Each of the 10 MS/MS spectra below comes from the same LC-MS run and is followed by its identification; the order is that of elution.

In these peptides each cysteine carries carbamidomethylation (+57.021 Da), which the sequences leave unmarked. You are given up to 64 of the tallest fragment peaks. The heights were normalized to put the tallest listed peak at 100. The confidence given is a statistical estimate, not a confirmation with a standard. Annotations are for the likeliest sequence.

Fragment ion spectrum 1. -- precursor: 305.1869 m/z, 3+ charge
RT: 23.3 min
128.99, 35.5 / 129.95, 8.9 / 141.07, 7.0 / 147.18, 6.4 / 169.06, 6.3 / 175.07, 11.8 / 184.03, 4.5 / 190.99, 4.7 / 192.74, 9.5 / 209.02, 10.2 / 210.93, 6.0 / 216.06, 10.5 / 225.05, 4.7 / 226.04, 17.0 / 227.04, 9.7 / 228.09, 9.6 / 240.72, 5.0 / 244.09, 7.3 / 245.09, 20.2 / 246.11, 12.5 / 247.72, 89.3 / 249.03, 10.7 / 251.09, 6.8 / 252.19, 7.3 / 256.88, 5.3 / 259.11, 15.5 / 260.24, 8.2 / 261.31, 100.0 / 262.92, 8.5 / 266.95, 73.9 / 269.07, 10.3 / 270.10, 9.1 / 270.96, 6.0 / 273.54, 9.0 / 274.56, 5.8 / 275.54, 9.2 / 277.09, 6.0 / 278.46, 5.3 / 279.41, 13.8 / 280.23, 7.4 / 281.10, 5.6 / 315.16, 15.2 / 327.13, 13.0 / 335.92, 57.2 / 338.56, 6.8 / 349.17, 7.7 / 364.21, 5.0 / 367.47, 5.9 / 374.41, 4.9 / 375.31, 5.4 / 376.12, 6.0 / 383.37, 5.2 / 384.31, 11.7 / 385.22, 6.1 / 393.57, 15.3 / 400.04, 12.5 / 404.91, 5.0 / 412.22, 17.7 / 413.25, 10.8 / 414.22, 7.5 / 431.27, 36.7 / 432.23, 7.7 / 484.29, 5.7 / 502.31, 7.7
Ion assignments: 266.95 y(8)^3+, 335.92 y(7)^2+, 431.27 y(4), 128.99 y(1)-18, 412.22 b(4), 226.04 b(2)-18, 315.16 b(3), 400.04 y(8)^2+, 384.31 b(8)^2+, 216.06 y(4)^2+ or a(2), 502.31 y(5), 432.23 y(4) 13C, 244.09 b(2), 147.18 y(1), 374.41 y(3)
Hits:
1. DKAPAGKVK: 99%
PTMs: none
Intensity explained: 36%
Cleavages seen: 7 of 8
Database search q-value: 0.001
Observed mass: 912.539 Da
Order taken from the database: K7-V8

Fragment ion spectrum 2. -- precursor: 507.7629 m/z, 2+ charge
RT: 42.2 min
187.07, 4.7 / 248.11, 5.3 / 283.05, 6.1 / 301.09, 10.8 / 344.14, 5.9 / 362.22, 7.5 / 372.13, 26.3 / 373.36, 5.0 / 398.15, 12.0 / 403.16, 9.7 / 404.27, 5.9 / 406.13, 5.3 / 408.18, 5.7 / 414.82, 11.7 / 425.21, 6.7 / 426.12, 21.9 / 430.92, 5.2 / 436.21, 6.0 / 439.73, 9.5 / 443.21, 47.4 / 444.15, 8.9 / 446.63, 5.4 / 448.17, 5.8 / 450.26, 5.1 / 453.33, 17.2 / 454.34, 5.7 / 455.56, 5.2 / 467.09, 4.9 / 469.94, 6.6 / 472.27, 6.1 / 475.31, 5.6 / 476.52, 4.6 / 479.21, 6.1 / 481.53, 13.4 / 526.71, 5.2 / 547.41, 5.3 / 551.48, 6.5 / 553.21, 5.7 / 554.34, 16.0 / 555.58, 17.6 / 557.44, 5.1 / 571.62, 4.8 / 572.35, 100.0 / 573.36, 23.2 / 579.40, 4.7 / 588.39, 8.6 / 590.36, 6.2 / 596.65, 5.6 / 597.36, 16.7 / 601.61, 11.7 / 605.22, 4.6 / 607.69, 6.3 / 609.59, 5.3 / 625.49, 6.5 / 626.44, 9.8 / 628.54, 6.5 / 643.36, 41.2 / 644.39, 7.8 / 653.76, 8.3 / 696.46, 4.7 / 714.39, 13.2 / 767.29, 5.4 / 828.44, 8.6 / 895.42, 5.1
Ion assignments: 572.35 y(5), 443.21 b(5), 643.36 y(6), 372.13 b(4), 573.36 y(5) 13C, 426.12 b(5)-17, 554.34 y(5)-18, 714.39 y(7), 414.82 y(8)^2+, 301.09 b(3), 444.15 b(5) 13C, 828.44 y(8), 644.39 y(6) 13C, 362.22 y(3), 425.21 b(5)-18, 283.05 b(3)-18, 475.31 y(4), 767.29 b(8), 248.11 y(2), 450.26 y(9)^2+, 895.42 b(9), 696.46 y(7)-18, 187.07 b(2)
Hits:
1. DANAAPLNKT: 99%
PTMs: none
Intensity explained: 57%
Cleavages seen: 9 of 9
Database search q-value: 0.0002
Observed mass: 1013.511 Da
Order taken from the database: none

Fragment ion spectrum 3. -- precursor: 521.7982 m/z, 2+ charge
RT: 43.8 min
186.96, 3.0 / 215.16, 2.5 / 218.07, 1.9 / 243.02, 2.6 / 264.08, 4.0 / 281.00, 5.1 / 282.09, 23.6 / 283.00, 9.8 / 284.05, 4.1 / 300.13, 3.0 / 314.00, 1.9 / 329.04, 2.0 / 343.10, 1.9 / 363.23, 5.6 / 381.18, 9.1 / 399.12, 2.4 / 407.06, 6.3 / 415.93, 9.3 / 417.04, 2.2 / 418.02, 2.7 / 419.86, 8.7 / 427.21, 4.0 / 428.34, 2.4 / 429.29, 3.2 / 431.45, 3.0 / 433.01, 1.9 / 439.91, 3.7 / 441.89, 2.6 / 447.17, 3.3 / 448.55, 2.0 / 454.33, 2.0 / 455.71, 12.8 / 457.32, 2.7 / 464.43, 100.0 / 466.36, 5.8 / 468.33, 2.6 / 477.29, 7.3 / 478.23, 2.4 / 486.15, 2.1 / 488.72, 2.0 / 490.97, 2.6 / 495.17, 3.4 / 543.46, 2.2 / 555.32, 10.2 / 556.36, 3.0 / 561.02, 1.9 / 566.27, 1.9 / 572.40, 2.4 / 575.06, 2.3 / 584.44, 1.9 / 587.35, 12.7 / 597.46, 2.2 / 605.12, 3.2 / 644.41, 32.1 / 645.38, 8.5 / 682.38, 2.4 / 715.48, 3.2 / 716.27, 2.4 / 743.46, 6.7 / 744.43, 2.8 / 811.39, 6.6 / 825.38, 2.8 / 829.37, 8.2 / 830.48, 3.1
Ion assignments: 464.43 y(10)^2+, 644.41 y(7), 282.09 b(3)-18, 587.35 y(6), 415.93 y(9)^2+, 381.18 b(4)-18, 645.38 y(7) 13C, 743.46 y(8), 300.13 b(3), 825.38 b(9), 744.43 y(8) 13C, 399.12 b(4), 218.07 y(2), 566.27 b(7)-18
Hits:
1. DPSVGAGKLKA: 99%
PTMs: none
Intensity explained: 53%
Cleavages seen: 6 of 10
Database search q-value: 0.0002
Observed mass: 1041.582 Da
Order taken from the database: A6-L9, K10-A11

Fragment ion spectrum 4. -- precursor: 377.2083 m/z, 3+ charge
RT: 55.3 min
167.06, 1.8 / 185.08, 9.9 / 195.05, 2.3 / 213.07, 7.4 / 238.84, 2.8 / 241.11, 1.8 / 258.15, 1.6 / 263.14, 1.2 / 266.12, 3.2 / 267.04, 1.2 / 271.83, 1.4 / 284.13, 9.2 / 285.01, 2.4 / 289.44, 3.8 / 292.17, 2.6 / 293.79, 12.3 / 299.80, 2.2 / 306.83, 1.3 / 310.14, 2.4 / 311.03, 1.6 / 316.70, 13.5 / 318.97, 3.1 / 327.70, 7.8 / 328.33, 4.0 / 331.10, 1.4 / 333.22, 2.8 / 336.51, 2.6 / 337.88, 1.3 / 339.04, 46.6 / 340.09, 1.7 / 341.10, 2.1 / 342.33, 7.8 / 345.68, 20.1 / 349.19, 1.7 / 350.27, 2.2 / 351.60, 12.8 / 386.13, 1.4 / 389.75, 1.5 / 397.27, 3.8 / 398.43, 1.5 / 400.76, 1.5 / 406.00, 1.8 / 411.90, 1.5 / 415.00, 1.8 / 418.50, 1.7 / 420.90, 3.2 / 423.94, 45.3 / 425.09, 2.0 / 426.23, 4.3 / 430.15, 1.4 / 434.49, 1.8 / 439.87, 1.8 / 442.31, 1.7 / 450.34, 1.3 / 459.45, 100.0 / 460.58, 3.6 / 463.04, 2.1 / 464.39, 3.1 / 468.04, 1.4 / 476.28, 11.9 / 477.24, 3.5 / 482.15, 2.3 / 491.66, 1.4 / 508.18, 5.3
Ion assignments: 459.45 y(8)^2+, 339.04 y(9)^3+, 423.94 y(7)^2+, 316.70 y(5)^2+, 476.28 y(4), 185.08 a(2), 284.13 b(3), 213.07 b(2), 397.27 b(4), 477.24 y(4) 13C
Hits:
1. DPALTRPGRF: 99%
PTMs: none
Intensity explained: 60%
Cleavages seen: 6 of 9
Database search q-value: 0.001
Observed mass: 1128.603 Da
Order taken from the database: P7-F10

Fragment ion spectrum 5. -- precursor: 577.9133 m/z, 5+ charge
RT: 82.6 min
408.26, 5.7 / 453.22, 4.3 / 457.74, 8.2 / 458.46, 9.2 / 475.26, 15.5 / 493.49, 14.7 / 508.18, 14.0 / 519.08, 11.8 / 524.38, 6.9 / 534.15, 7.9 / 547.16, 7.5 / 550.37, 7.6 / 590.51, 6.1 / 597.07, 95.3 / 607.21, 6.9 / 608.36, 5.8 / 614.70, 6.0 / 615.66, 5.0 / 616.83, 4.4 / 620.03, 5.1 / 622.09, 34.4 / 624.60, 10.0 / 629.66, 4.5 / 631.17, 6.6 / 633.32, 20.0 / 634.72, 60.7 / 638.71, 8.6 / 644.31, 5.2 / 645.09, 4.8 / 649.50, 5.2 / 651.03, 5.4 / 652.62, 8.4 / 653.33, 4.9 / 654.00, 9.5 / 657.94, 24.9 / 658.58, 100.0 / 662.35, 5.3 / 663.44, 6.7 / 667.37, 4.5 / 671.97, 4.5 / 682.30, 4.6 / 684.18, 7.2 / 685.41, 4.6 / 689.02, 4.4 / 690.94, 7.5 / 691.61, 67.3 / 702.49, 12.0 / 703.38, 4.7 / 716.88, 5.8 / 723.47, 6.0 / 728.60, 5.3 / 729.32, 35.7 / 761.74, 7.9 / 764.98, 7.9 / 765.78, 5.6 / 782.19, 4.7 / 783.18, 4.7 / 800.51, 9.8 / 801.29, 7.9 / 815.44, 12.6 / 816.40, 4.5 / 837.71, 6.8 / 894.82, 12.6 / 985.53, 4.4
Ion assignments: 597.07 y(16)^3+, 634.72 y(17)^3+, 475.26 a(4), 815.44 b(7), 894.82 y(16)^2+, 702.49 b(6), 800.51 y(14)^2+, 457.74 b(8)^2+, 764.98 y(13)^2+, 703.38 b(6) 13C, 816.40 b(7) 13C, 985.53 b(9)
Hits:
1. DCINAQLVALGMASVIPKKKTSHFEK: 90%
PTMs: only the fixed ones
Intensity explained: 30%
Cleavages seen: 7 of 25
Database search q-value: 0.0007
Observed mass: 2884.530 Da
Order taken from the database: D1-Q6, G11-M12, S14-K26

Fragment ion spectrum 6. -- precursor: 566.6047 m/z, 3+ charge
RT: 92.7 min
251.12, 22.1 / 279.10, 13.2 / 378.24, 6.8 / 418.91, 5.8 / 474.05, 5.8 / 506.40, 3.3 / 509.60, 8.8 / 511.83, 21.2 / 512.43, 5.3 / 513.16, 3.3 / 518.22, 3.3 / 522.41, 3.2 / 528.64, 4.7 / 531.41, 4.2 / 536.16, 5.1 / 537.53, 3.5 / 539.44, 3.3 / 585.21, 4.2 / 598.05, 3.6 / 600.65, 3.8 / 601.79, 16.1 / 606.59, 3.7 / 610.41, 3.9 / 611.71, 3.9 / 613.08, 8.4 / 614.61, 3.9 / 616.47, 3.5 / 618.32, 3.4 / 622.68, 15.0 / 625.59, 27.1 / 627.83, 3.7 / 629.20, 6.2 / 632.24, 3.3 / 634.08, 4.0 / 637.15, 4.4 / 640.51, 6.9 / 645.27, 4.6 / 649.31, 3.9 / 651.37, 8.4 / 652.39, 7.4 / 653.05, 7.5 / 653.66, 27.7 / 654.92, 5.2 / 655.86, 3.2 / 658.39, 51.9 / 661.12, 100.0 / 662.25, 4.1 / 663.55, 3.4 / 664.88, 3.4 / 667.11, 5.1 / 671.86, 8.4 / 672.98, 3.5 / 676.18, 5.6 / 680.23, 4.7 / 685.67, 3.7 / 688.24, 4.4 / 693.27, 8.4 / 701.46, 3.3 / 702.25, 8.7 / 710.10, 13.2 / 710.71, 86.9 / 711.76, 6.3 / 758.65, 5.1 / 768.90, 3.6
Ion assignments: 661.12 y(12)^2+, 710.71 y(13)^2+, 658.39 b(6)-18, 625.59 y(11)^2+, 251.12 a(2), 511.83 y(9)^2+, 279.10 b(2), 693.27 b(12)^2+, 378.24 b(3)
Hits:
1. DYVANLWTNLHGGHT: 90%
PTMs: none
Intensity explained: 52%
Cleavages seen: 5 of 14
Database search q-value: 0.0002
Observed mass: 1696.792 Da
Order taken from the database: D1-Y2, N5-L6, W7-G12, G13-T15

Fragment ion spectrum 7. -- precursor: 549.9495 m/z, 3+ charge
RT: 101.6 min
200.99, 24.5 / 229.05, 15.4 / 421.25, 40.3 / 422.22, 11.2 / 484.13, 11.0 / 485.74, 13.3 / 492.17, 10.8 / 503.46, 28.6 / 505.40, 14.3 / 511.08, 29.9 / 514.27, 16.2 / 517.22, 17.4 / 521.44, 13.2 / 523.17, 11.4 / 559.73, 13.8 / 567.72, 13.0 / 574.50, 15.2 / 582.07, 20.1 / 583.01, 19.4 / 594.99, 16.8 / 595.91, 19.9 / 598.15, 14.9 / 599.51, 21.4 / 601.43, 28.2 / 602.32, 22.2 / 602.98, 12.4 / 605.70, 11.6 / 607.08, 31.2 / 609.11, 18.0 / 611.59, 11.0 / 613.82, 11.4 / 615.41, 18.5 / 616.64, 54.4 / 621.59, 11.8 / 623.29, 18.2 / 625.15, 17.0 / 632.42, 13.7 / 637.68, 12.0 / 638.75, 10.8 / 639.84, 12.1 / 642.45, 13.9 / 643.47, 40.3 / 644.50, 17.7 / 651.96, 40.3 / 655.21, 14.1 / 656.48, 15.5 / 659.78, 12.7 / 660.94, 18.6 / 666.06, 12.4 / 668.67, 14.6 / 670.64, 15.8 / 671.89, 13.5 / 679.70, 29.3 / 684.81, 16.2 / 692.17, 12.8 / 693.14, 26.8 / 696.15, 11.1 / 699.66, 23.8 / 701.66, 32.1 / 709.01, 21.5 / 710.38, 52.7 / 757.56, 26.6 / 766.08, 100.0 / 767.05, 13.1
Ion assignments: 766.08 b(14)^2+, 616.64 b(11)^2+, 710.38 y(13)^2+, 643.47 y(6), 651.96 b(12)^2+, 503.46 b(9)^2+, 709.01 b(13)^2+, 595.91 y(11)^2+, 644.50 y(6) 13C, 229.05 b(2), 559.73 b(10)^2+
Hits:
1. DINDGKSFQLLANNV: 99%
PTMs: none
Intensity explained: 31%
Cleavages seen: 8 of 14
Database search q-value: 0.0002
Observed mass: 1646.827 Da
Order taken from the database: D1-I2, N3-D4, G5-Q9

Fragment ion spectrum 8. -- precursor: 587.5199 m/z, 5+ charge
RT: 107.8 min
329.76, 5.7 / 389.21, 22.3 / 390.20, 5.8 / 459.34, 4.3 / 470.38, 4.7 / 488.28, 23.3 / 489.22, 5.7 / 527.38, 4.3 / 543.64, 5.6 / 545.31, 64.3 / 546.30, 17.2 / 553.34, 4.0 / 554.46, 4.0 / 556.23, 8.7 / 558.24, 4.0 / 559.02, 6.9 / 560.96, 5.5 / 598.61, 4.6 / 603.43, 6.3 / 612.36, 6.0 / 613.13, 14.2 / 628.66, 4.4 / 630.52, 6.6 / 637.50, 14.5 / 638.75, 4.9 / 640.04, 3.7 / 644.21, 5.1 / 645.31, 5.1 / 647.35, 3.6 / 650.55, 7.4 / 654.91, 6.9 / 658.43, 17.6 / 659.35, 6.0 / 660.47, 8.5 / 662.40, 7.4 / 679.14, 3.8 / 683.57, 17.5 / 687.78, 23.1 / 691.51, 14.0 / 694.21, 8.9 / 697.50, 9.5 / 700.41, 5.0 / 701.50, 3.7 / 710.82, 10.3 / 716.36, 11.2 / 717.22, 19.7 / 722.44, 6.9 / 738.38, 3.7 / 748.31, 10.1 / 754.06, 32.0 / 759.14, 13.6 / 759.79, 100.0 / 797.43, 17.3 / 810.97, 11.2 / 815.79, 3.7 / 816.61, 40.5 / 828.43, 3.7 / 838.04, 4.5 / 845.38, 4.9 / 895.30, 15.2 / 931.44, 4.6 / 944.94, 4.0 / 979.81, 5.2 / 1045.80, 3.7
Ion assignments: 759.79 b(21)^3+, 545.31 y(5), 488.28 y(4), 687.78 y(13)^2+ or b(19)^3+, 389.21 y(3), 717.22 b(13)^2+, 658.43 y(6), 797.43 b(22)^3+, 546.30 y(5) 13C, 716.36 b(7), 697.50 y(19)^3+, 659.35 y(6) 13C, 390.20 y(3) 13C, 489.22 y(4) 13C, 329.76 y(6)^2+, 527.38 y(5)-18, 1045.80 y(19)^2+
Hits:
1. DADSVVEQILKFSKKGMSPSQIGVTLR: 90%
PTMs: none
Intensity explained: 48%
Cleavages seen: 7 of 26
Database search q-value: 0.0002
Observed mass: 2932.563 Da
Order taken from the database: D1-E7, I9-S13, K14-Q21, T25-R27

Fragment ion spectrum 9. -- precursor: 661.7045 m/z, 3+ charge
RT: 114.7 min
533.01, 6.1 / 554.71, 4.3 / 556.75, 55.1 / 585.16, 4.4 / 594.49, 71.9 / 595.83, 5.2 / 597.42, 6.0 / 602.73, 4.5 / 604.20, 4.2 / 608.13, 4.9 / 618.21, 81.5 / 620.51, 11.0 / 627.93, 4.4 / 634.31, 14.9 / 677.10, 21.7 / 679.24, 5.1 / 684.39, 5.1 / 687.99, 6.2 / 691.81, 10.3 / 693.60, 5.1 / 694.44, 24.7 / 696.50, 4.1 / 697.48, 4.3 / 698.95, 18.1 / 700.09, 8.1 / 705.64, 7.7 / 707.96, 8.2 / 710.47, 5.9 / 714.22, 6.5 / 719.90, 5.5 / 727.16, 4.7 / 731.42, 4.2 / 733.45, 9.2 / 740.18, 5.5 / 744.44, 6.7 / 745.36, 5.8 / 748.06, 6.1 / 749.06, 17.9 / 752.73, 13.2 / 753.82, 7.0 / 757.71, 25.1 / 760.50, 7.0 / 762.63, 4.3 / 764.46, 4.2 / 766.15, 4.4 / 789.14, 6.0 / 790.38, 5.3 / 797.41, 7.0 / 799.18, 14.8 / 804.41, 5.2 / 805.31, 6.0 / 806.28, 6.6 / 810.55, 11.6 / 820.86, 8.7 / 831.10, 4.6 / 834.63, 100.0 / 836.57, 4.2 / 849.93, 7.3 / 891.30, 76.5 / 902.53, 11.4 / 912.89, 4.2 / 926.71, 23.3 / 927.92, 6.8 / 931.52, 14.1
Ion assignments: 834.63 b(16)^2+, 618.21 b(18)^3+, 891.30 b(17)^2+, 594.49 b(17)^3+, 556.75 b(16)^3+, 926.71 b(18)^2+, 799.18 b(15)^2+, 620.51 b(12)^2+, 733.45 b(14)-18^2+, 744.44 y(7), 597.42 y(6)
Hits:
1. DNARKASATNPLFPLAIAL: 90%
PTMs: none
Intensity explained: 52%
Cleavages seen: 6 of 18
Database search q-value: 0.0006
Observed mass: 1982.092 Da
Order taken from the database: D1-L12, P14-L15

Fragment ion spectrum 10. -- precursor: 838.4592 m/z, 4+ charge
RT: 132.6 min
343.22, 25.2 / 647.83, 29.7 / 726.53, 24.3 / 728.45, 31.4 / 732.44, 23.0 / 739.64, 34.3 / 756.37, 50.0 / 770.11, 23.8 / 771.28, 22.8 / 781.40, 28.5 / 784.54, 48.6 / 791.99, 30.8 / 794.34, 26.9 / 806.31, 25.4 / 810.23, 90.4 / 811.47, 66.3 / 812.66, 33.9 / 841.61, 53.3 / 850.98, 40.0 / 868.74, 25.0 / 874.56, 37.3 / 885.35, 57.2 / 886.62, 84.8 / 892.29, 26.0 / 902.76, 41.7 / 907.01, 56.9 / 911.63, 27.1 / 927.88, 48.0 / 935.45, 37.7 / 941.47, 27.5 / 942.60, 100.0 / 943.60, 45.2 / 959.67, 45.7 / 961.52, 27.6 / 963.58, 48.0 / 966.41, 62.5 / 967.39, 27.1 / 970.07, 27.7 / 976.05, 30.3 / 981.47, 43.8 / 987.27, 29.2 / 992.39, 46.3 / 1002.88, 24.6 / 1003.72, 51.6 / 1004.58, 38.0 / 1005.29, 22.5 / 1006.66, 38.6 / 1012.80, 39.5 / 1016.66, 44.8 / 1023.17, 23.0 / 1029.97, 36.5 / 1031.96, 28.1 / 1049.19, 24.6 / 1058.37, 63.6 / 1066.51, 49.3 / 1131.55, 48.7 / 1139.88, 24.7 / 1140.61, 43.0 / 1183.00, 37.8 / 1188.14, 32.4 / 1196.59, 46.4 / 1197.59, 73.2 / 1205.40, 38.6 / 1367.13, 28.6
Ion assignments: 942.60 b(17)^2+, 907.01 b(16)^2+, 841.61 b(15)^2+, 1003.72 y(27)^3+, 1066.51 b(19)^2+, 784.54 b(13)^2+, 927.88 y(25)^3+, 1196.59 b(21)^2+, 959.67 y(9), 647.83 b(11)^2+, 1367.13 b(24)^2+, 781.40 b(7)-17, 941.47 y(9)-18, 911.63 b(24)^3+, 892.29 y(17)^2+, 343.22 b(3), 1139.88 b(20)^2+, 770.11 y(14)^2+, 732.44 y(7)
Hits:
1. DNLLDKVNRLIICGGMAFTFLKVLNGMKIG: 90%
PTMs: only the fixed ones
Intensity explained: 30%
Cleavages seen: 12 of 29
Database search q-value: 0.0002
Observed mass: 3349.808 Da
Order taken from the database: D1-L3, L4-D5, K6-I11, I12-C13, F18-T19, K22-V23, N25-G30

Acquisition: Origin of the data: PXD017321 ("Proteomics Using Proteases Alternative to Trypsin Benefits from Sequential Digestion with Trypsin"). Sample from Schizosaccharomyces pombe OY26. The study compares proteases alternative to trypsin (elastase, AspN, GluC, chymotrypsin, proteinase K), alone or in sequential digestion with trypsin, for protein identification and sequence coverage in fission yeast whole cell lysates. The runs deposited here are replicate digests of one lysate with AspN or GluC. Experimental condition: strain: oy26; material: whole cell lysate; extract: in-gel digest with AspN. Digestion was done with Asp-N. Instrument: LTQ Orbitrap Elite (fragmentation by CID). Fragment masses are of low resolution, good to about 0.5 m/z.